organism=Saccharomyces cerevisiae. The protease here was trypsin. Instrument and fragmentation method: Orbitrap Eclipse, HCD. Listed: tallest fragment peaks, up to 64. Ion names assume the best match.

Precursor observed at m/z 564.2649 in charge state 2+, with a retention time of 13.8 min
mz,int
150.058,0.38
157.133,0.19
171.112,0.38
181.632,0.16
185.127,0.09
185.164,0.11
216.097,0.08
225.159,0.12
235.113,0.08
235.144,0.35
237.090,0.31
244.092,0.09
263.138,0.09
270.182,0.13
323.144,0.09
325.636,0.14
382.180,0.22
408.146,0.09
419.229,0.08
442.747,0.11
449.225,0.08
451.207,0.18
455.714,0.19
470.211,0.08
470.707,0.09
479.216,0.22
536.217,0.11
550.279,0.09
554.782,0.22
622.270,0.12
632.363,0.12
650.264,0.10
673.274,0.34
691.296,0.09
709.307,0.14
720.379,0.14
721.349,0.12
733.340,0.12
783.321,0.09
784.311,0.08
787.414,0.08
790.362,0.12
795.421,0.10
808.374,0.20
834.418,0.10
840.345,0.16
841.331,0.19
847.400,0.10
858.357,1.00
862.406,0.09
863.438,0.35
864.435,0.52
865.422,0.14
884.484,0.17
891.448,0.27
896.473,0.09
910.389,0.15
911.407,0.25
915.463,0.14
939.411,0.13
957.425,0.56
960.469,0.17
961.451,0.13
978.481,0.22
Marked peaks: 150.058 -> y1+, 171.112 -> b2+, 237.090 -> y2+, 270.182 -> b3+, 323.144 -> internal GQH, 451.207 -> internal GQHQ, 470.211 -> y10-H2O++, 470.707 -> y10-NH3++, 479.216 -> y10++, 536.217 -> y6+, 673.274 -> y7+, 720.379 -> b7+, 783.321 -> y8-H2O+, 784.311 -> y8-NH3+, 834.418 -> b9+, 840.345 -> y9-H2O+, 841.331 -> y9-NH3+, 858.357 -> y9+, 891.448 -> b10+, 939.411 -> y10-H2O+, 957.425 -> y10+, 960.469 -> b11-H2O+, 961.451 -> b11-NH3+, 978.481 -> b11+
Top candidate: GLVGQHQGGGSM, 99%
PTMs: none
Mass error: -3.3 ppm
Backbone bonds with an ion: 8 of 11
Protein match: Restriction of telomere capping protein 5 (RTC5, Q12108)
Residues: 556-567
Observed mass: 1126.515 Da
Cleavage: one end was not made by the enzyme